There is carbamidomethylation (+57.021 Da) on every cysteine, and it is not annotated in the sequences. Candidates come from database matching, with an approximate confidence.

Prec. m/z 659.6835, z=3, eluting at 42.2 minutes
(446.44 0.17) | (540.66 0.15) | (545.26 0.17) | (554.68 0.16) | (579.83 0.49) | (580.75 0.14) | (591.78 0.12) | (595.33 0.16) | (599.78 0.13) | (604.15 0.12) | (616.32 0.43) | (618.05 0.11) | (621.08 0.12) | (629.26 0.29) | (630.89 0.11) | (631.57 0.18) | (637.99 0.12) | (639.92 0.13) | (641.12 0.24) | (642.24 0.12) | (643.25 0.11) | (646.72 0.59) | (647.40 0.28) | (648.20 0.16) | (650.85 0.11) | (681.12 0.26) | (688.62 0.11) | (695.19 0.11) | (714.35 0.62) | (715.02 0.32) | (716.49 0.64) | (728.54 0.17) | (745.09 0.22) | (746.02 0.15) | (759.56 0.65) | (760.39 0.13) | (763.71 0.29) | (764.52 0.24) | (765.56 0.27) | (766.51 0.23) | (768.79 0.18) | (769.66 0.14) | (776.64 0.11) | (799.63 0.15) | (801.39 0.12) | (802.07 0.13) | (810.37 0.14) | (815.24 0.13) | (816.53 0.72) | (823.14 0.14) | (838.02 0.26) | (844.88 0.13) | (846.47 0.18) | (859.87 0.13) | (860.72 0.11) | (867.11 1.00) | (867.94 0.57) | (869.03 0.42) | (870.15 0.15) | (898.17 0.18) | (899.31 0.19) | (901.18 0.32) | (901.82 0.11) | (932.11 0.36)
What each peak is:
446.44: y4
545.26: y5
616.32: y6
ID: LAFGTNDVTLDDVAVTGIR (confidence 0.90)
Mods: none | Molecular formula: C86H141N23O30 | Calculated mass: 1976.0215 Da | Precursor mass error: +3.6 ppm | Share of listed intensity explained: 5% | Cleavages seen: 3 of 18 | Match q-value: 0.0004 | Taxon: Trichococcus patagoniensis | Residues the ladder does not order: L1-V13, T16-R19

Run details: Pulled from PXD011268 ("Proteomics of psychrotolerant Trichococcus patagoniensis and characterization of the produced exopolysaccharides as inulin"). Sample organism: Trichococcus patagoniensis. Recorded for this sample: strain: DSM 18806T; material: cells; treatment: growth at 30 °C; extract: French press lysate, in-gel tryptic digest; fraction: gel slice b. The protease here was trypsin. MS instrument: LTQ Orbitrap | fragmentation: CID. Low-resolution MS/MS; allow 0.5 m/z on fragment masses.